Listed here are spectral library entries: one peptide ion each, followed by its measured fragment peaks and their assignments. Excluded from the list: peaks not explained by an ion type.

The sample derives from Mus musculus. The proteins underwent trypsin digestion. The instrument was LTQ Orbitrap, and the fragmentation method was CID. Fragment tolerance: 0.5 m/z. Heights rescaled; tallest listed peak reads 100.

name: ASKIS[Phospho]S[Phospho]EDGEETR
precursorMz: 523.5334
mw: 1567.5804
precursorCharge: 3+
Product m/z | rel_int | Annotation
276.1 | 7 | y2
400.2 | 4 | b4
405.3 | 18 | y3
440.8 | 5 | b8-H3PO4 2+
469.3 | 8 | b5-H3PO4 or b9-H3PO4 2+
489.7 | 27 | b8 2+
491.0 | 100 | precursor-H3PO4 3+
533.8 | 11 | b10-H3PO4 2+
583.0 | 15 | b10 2+
591.3 | 17 | y5
598.3 | 2 | b11-H3PO4 2+
705.7 | 10 | y11 2+
//
Estimated confidence: 0.95